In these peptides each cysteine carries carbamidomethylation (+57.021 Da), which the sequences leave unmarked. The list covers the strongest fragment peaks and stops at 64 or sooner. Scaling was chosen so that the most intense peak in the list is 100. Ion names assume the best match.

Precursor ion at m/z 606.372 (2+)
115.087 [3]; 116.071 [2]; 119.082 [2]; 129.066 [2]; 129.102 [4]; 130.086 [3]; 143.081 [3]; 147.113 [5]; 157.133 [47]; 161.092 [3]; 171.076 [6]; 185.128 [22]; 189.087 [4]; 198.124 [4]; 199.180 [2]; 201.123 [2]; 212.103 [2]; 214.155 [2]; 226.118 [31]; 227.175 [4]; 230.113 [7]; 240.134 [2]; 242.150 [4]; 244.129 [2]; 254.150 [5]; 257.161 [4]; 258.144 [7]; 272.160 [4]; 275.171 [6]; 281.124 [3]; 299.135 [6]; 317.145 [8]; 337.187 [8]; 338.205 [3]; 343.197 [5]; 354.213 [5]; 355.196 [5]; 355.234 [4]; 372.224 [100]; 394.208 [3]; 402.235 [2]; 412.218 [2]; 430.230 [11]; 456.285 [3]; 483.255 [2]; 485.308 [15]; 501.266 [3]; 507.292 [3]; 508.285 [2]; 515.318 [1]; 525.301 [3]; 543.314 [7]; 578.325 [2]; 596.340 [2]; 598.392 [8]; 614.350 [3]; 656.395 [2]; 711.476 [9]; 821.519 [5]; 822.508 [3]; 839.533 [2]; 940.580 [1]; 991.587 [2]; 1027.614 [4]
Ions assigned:
  147.113 y1+
  275.171 y2+
  372.224 y3+
  485.308 y4+
  598.392 y5+
  711.476 y6+
  839.533 y7+
  940.580 y8+
  1027.614 y9+
  185.128 b2+
  272.160 b3+
  501.266 b5+
  614.350 b6+
  129.102 y1-H2O+
  130.086 y1-NH3+
  257.161 y2-H2O+
  258.144 y2-NH3+
  354.213 y3-H2O+
  254.150 b3-H2O+
  355.196 b4-H2O+
  483.255 b5-H2O+
  596.340 b6-H2O+
  822.508 b8-H2O+
  157.133 a2+
  161.092 internal-ST-CO
  171.076 internal-ST-H2O
  189.087 internal-ST
  198.124 internal-PQ-CO
  199.180 internal-II-CO
  201.123 internal-LS
  212.103 internal-TQ-H2O
  214.155 internal-QI-CO
  226.118 internal-PQ
  227.175 internal-II
  230.113 internal-TQ
  242.150 internal-QI
  299.135 internal-STQ-H2O
  317.145 internal-STQ
  343.197 internal-TQI
  355.234 internal-QII
  430.230 internal-LSTQ
Likeliest peptide: ALSTQIIIPQK
Estimated confidence: 0.99
Elemental formula: C55H98N14O16
Matched intensity: 85%
Bond coverage: 9 of 10
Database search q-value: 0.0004
Cleavage: one end was not made by the enzyme
Residues the ladder does not order: A1-L2

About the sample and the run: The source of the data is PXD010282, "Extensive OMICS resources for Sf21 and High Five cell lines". The study's record names Spodoptera frugiperda and Trichoplusia ni. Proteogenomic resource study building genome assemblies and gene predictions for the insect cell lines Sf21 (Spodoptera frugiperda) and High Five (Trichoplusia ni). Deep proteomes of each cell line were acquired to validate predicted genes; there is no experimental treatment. The sample: strain: Sf21; material: cells; extract: tryptic peptides, high pH reversed-phase prefractionated; method: MaxQuant Andromeda peak list, HCD FTMS. Enzyme used for proteolysis: trypsin. Where isotope peaks gave a fragment's charge, it was converted to its singly charged m/z.